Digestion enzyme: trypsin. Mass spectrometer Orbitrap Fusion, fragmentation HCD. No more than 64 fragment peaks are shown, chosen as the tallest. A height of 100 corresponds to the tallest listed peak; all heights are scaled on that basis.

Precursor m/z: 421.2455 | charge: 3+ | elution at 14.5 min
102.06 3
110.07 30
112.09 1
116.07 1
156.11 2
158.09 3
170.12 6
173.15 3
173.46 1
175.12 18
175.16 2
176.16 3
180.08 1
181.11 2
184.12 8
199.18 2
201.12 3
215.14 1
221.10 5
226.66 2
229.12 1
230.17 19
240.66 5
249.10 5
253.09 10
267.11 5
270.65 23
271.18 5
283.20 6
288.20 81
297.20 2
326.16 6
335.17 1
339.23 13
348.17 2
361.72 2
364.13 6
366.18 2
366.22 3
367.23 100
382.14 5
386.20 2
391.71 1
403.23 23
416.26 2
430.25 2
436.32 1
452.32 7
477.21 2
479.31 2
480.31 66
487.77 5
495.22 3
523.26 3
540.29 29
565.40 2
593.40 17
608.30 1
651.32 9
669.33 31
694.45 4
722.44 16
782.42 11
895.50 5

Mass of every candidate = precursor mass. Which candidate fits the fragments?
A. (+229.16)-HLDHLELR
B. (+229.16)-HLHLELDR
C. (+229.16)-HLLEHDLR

C, which is (+229.16)-HLLEHDLR.

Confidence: confident
Annotation: 175.12 y1, 288.20 y2, 403.23 y3, 540.29 y4, 270.65 y4^2, 669.33 y5, 335.17 y5^2, 782.42 y6, 391.71 y6^2, 895.50 y7, 367.23 b1, 184.12 b1^2, 480.31 b2, 240.66 b2^2, 593.40 b3, 297.20 b3^2, 722.44 b4, 361.72 b4^2, 430.25 b5^2, 487.77 b6^2, 158.09 y1-NH3, 271.18 y2-NH3, 386.20 y3-NH3, 523.26 y4-NH3, 651.32 y5-H2O, 326.16 y5-H2O^2, 339.23 a1, 452.32 a2, 565.40 a3, 694.45 a4, 201.12 internal DL-CO, 229.12 internal DL, 249.10 internal EH-H2O, 253.09 internal HD, 267.11 internal EH, 364.13 internal EHD-H2O, 366.18 internal HDL, 382.14 internal EHD, 495.22 internal LEHD, 102.06 immonium E, 110.07 immonium H, 112.09 immonium R-NH3, 230.17 whole tag